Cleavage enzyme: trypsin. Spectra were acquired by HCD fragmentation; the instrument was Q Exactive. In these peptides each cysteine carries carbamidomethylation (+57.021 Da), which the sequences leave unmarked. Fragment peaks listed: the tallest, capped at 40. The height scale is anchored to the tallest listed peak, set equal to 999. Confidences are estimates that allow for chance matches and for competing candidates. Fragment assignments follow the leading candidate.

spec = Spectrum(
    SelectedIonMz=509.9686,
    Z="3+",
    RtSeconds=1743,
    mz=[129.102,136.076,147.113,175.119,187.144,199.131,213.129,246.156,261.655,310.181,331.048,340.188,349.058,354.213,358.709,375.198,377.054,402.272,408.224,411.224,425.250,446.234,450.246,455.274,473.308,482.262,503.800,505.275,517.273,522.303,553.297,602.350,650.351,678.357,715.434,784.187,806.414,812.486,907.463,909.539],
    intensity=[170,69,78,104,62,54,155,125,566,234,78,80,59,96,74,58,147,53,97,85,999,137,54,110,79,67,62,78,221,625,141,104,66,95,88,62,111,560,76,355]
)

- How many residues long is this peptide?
  The peptide has 15 residues.

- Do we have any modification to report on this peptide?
  Modifications to report: none.

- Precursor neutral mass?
  With 1.00728 as the proton mass, (m/z − 1.00728) × 3 = 1526.884 Da.

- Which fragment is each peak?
  129.10 (y1-H2O) | 147.11 (y1) | 213.13 (b4++) | 261.66 (b5++) | 310.18 (b6++) | 340.19 (int(PLE)) | 354.21 (b3) | 358.71 (b7++) | 402.27 (y4) | 408.22 (b4-NH3) | 411.22 (int(PLEA)) | 425.25 (b4) | 455.27 (y9++) | 473.31 (y5) | 482.26 (int(PLEAA)) | 503.80 (y10++) | 505.28 (b5-NH3) | 522.30 (b5) | 553.30 (int(PLEAAA)) | 602.35 (y6) | 715.43 (y7) | 812.49 (y8) | 909.54 (y9)

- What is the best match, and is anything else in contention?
  KQPAPPPPLEAAALK
Certainty: almost certain

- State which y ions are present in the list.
  y1, y4, y5, y6, y7, y8, y9 and y10.

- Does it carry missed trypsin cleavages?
  1, namely after K1.

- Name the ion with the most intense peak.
  The peak at m/z 425.250 belongs to b4, i.e. the first 4 residues (KQPA), charge 1+.